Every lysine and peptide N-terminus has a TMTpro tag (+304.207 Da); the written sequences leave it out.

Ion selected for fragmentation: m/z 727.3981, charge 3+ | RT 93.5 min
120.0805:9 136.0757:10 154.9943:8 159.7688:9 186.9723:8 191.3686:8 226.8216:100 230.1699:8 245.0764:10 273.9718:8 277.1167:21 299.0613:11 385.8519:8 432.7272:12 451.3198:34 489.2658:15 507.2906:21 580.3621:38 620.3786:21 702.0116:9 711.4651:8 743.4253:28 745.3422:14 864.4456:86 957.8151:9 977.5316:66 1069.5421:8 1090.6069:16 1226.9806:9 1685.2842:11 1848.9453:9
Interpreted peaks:
120.0805: imm F
136.0757: imm Y
245.0764: int(ED)
277.1167: int(FE)
451.3198: y1
507.2906: b2
580.3621: y2
620.3786: b3
743.4253: y3
864.4456: b5
977.5316: b6
1090.6069: b7
Peptide: AMIEDLIFEAYEK (0.99)
Modifications: only the fixed ones
Intensity explained: 57%
Protein match: Putative septation protein SpoVG (spoVG, Q6MJH6)
Position in protein: 69-81
Protein's organism: Bdellovibrio bacteriovorus
Residues the ladder does not order: A1-M2, E4-D5, F8-A10

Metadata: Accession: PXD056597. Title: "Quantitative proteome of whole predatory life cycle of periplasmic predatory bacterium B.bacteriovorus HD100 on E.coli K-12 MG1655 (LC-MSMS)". Organism: Bdellovibrio bacteriovorus HD100. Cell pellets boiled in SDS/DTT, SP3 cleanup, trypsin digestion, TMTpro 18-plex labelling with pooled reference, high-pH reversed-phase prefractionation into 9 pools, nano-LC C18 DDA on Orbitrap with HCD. Conditions of this sample: strain: HD100 and K-12 MG1655; material: cell pellet; genotype: wild type; medium: Ca/HEPES buffer. Enzyme: trypsin. Spectrometer: Orbitrap Fusion Lumos.